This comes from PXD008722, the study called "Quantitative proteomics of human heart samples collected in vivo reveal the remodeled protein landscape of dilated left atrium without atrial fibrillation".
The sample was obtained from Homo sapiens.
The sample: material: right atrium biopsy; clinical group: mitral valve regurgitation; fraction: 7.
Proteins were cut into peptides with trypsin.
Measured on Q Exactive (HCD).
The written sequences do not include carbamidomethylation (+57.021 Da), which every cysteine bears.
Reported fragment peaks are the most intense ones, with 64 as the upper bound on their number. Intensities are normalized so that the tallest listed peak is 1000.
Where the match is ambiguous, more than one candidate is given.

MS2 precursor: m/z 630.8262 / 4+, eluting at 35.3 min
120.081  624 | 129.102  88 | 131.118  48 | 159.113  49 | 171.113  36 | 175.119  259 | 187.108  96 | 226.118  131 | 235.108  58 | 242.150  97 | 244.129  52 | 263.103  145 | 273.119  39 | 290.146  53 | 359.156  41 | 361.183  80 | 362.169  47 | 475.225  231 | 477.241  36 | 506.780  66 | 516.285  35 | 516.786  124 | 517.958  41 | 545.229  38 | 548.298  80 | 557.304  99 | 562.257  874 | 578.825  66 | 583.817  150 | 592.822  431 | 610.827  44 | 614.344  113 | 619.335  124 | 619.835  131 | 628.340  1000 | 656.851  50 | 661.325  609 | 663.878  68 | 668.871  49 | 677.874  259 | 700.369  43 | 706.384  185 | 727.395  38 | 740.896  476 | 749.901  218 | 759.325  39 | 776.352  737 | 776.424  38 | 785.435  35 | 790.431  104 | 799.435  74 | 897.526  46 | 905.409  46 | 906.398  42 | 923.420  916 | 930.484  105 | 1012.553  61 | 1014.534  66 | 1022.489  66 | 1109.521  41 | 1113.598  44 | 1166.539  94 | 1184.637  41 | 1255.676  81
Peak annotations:
175.119 y1 +R
290.146 y2 +D
361.183 y3 +A
475.225 y4 +N
562.257 y5 +S
661.325 y6 +V
776.352 y7 +D
923.420 y8 +F
1022.489 y9 +V
1109.521 y10 +S
1166.539 y11 +G
242.150 b2 +LQ
897.526 b9
1012.553 b10 +D
506.780 b10^2
1113.598 b11 +T
557.304 b11^2
1184.637 b12 +A
592.822 b12^2
1255.676 b13 +A
628.340 b13^2
677.874 b14^2 +V
706.384 b15^2 +G
749.901 b16^2 +S
799.435 b17^2 +V
930.484 b19^2 +FD
273.119 y2-NH3
545.229 y5-NH3
759.325 y7-NH3
905.409 y8-H2O
906.398 y8-NH3
548.298 b11-H2O^2
583.817 b12-H2O^2
619.335 b13-H2O^2
668.871 b14-H2O^2
740.896 b16-H2O^2
790.431 b17-H2O^2
1014.534 b21-H2O^2
159.113 SV-CO internal
171.113 AV internal
187.108 SV internal
226.118 TAA-H2O internal
235.108 FD-CO internal
244.129 TAA internal
263.103 FD internal
359.156 DTAA internal
362.169 VFD internal
120.081 imm. F
619.835 b13-H2O^2+i
Sequence: LQKRGTGGVDTAAVGSVFDVSNADR (very strong)
PTMs: none | Formula: C105H174N34O38 | Monoisotopic mass: 2519.2728 Da | Mass error: +1.1 ppm | Bonds covered: 17 of 24 | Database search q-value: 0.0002 | Protein: Creatine kinase M-type (CKM, P06732) | Protein positions: 317-341 | Protein's organism: Homo sapiens